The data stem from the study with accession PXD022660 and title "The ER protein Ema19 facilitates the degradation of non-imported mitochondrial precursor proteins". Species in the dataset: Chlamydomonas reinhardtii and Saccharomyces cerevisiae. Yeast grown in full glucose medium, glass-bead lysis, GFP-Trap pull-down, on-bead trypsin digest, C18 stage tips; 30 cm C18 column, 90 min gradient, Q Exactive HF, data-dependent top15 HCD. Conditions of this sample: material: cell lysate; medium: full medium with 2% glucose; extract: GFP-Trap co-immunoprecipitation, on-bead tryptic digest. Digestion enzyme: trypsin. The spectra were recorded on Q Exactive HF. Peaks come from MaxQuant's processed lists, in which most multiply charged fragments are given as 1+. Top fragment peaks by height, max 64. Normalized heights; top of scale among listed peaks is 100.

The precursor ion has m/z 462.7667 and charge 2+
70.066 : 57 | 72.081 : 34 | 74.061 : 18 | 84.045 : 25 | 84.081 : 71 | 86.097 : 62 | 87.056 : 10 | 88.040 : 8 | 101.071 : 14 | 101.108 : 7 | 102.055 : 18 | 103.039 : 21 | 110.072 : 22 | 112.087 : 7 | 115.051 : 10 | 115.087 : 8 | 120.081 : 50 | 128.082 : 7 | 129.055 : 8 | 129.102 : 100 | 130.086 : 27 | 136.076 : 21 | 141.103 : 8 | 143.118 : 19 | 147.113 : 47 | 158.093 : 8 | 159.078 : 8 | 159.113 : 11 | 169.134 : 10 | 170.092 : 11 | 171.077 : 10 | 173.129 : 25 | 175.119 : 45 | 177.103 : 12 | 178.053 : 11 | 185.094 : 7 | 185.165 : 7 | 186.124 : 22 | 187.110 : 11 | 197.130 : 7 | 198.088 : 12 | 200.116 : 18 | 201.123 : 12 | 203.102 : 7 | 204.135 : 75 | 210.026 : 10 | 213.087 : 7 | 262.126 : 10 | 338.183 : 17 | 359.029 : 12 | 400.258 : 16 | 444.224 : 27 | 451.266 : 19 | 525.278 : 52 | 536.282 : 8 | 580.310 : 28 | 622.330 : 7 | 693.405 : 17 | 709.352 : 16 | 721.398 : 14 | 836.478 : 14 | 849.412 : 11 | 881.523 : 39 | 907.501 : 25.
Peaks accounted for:
- 70.066: imm. P
- 72.081: imm. V
- 84.045: imm. E-H2O
- 84.081: imm. K-NH3
- 101.108: imm. K
- 102.055: imm. E
- 112.087: imm. R-NH3
- 129.102: y1-H2O
- 130.086: y1-NH3
- 147.113: y1
- 186.124: y2-H2O
- 187.110: y2-NH3
- 200.116: b1
- 204.135: y2
- 400.258: y4
- 525.278: b4
- 622.330: b5
- 693.405: a6
- 721.398: b6
Candidate peptides:
- [Carbamyl]-RPVEPVGK	more likely than not